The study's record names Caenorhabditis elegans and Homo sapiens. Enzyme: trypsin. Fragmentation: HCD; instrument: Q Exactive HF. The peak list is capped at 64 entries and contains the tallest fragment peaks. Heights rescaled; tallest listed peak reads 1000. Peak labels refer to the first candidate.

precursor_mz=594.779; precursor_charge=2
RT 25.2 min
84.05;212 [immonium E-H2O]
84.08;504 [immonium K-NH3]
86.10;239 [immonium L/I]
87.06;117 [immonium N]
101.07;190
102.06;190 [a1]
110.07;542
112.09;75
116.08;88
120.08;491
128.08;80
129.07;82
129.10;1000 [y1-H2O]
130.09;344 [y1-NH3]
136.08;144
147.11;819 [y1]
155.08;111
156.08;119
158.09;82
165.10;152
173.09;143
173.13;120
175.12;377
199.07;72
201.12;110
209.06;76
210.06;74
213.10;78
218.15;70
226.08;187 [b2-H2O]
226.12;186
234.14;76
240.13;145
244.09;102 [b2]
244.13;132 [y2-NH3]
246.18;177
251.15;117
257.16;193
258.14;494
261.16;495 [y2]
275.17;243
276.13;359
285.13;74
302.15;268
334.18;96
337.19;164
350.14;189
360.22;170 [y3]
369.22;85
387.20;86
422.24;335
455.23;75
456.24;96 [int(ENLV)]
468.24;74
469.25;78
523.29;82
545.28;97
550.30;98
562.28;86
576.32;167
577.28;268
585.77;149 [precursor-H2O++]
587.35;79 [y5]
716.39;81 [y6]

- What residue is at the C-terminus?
  K, that is, lysine.

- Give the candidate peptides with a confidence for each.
  ENNDENLVNK
Posterior probability: 99%

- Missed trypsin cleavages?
  It has none.

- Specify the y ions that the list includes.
  y1, y2, y3, y5 and y6.

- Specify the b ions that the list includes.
  b2.